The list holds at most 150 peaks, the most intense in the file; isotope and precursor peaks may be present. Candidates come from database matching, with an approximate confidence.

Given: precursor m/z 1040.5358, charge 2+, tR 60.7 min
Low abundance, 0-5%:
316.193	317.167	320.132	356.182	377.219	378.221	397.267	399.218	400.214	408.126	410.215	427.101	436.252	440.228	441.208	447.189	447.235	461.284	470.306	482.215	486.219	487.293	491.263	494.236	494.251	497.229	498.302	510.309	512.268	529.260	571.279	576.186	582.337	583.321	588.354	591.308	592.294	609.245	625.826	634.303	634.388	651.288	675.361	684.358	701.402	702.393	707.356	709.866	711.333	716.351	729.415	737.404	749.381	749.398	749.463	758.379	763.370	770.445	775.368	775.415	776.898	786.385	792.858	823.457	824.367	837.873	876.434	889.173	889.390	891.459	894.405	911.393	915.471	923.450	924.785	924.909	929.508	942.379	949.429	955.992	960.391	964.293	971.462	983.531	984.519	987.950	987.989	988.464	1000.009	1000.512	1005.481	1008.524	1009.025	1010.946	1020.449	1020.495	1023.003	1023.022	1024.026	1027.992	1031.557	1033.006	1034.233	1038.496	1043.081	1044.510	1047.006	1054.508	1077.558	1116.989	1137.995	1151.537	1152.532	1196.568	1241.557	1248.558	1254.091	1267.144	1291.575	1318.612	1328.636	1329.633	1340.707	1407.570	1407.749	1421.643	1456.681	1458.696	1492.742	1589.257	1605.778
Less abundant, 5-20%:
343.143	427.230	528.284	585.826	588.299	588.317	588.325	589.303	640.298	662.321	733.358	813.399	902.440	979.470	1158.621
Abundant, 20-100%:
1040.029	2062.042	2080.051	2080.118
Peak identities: 377.219 y3 +MVK, 491.263 y4 +N, 588.317 y5 +P, 701.402 y6 +I, 929.508 y8 +DL, 776.898 y13^2, 427.230 b4, 528.284 b5 +T, 1151.537 b10, 1492.742 b13 +DLI, 758.379 b7-18, 1248.558 b11-18, 1008.524 precursor-64^2, 2080.051 precursor, 1009.025 precursor-64^2+i, 1152.532 b10+i
Candidate: QGLQTFTM(ox)IN(deam)DLIPNMVK (tentative) or QGLQTFTM(ox)INDLIPNMVK selected as M+1 (doubtful)
The extra dalton could be deamidation or an isotope peak.
Measured neutral mass: 2079.057 Da

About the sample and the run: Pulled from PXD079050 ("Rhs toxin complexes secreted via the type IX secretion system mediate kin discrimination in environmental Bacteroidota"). The sample was obtained from Chryseobacterium nematophagum. Experimental condition: material: culture supernatant (secreted proteins); time: overnight culture; extract: TCA precipitation. Digestion was done with trypsin. The instrument in this experiment was timsTOF HT.